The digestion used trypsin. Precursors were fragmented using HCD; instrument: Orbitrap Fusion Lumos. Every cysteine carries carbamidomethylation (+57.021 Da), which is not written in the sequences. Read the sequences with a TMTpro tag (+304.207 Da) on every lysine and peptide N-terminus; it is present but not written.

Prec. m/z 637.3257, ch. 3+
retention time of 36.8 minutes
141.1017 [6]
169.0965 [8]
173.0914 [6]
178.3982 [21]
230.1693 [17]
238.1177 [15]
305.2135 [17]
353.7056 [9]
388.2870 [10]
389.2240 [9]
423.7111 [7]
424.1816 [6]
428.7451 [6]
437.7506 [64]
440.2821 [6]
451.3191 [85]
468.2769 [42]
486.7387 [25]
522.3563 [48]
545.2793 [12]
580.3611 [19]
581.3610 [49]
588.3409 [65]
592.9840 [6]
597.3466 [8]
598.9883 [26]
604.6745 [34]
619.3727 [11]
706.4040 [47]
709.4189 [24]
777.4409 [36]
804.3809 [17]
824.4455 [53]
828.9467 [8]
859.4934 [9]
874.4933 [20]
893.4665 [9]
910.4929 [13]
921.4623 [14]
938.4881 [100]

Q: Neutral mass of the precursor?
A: 1908.955 Da = 3 × (m/z − 1.00728).

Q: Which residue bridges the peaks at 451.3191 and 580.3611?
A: The peaks are 129.0420 apart, matching glutamate (E) with residue mass 129.0426.

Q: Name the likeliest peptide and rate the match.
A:
1. YLQDNPAS(+79.97)GEK: 99%

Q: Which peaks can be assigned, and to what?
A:
141.1017  int PA-CO
169.0965  int PA
305.2135  intact tag
353.7056  y4-H3PO4++
389.2240  y5-H3PO4++
437.7506  y6-H3PO4++
440.2821  a1+
451.3191  y1+
468.2769  b1+
486.7387  y6++
580.3611  y2+
581.3610  b2+
619.3727  y3-H2O+
706.4040  y4-H3PO4+
709.4189  b3+
777.4409  y5-H3PO4+
804.3809  y4+
824.4455  b4+
874.4933  y6-H3PO4+
910.4929  a5+
921.4623  b5-NH3+
938.4881  b5+

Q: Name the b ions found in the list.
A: b1, b2, b3, b4 and b5.